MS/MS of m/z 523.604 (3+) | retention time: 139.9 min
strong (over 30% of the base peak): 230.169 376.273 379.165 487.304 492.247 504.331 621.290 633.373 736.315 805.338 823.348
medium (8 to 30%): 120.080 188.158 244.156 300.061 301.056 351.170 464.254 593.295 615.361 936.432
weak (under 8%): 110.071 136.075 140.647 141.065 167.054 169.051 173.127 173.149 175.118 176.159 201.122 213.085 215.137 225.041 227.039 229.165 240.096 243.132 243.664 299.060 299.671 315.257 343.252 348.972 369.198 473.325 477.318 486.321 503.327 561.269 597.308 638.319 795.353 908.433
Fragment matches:
* 376.273 = y1 +K(+229.16)
* 504.331 = y2 +Q
* 633.373 = y3 +E
* 379.165 = b1 +(+229.16)-C(+45.99)
* 492.247 = b2 +L
* 621.290 = b3 +E
* 736.315 = b4 +D
* 823.348 = b5 +S
* 936.432 = b6 +L
* 486.321 = y2-H2O
* 487.304 = y2-NH3
* 244.156 = y2-NH3++
* 615.361 = y3-H2O
* 805.338 = b5-H2O
* 351.170 = a1
* 464.254 = a2
* 593.295 = a3
* 795.353 = a5
* 908.433 = a6
* 173.127 = internal SL-CO
* 201.122 = internal SL
* 215.137 = internal LE-CO
* 243.132 = internal LE
* 230.169 = whole tag
Peptide candidates:
- (+229.16)-C(+45.99)LEDSLEQK(+229.16)	99%
Monoisotopic mass: 1567.7992 Da
Share of listed intensity explained: 80%
Bonds covered: 8 of 8
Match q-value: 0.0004

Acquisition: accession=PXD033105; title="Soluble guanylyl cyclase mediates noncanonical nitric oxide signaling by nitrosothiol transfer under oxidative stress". Organisms in this study: Mus musculus and Rattus norvegicus. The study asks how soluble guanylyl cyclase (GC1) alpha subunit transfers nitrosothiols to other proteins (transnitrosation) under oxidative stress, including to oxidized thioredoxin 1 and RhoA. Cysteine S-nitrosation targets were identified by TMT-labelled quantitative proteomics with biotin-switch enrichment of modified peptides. Proteins were proteolysed with trypsin. Run on Q Exactive HF.